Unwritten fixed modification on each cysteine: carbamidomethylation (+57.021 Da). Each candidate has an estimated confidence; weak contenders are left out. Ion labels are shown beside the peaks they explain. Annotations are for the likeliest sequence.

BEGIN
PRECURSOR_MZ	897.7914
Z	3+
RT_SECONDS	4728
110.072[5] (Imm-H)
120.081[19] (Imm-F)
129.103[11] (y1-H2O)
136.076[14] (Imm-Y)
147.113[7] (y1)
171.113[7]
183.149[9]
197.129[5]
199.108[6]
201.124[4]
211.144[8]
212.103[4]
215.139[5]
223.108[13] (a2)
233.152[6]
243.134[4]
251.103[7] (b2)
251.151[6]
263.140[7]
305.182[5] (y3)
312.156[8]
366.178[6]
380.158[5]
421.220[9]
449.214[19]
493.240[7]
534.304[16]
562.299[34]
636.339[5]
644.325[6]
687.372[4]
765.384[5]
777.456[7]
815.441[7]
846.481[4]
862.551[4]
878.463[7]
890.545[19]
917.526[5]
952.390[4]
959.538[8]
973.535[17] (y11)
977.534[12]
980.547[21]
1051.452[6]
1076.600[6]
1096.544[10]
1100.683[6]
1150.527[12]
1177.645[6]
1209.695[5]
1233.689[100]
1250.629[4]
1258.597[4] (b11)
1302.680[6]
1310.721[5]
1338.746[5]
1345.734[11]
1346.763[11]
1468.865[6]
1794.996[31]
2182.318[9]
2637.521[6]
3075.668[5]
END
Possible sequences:
1. SYSELEAVEHIFAELGGGDGLLVASK | 60%
Measured neutral mass: 2690.352 Da

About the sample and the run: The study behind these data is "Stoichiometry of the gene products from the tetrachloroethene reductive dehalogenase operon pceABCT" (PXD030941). The sample was digested using trypsin. Instrument | Orbitrap Exploris 480.